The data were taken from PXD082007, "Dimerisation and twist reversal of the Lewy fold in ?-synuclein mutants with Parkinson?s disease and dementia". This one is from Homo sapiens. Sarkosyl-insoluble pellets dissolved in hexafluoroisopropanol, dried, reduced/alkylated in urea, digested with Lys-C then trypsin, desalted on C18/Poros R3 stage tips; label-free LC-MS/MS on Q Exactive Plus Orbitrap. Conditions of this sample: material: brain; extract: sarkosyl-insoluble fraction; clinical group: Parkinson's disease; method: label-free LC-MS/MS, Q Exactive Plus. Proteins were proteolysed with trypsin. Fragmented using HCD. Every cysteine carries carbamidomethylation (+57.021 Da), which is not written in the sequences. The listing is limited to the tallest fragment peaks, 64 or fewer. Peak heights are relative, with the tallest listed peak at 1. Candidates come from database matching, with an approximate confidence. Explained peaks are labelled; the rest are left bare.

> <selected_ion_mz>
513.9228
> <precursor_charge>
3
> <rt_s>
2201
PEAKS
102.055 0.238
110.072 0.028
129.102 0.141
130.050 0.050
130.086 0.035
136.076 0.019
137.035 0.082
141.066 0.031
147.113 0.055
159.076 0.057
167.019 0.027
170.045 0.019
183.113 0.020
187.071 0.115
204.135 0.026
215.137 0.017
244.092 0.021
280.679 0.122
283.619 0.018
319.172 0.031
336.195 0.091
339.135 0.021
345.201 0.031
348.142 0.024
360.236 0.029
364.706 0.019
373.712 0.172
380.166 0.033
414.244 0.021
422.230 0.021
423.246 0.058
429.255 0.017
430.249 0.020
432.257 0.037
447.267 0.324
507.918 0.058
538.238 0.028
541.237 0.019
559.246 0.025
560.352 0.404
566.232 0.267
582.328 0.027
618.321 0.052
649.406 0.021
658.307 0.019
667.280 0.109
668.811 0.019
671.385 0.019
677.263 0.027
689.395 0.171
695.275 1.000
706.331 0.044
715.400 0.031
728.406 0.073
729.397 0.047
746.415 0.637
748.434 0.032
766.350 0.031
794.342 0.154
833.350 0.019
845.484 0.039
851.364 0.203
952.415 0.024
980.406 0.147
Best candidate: unknown
Observed mass: 1538.747 Da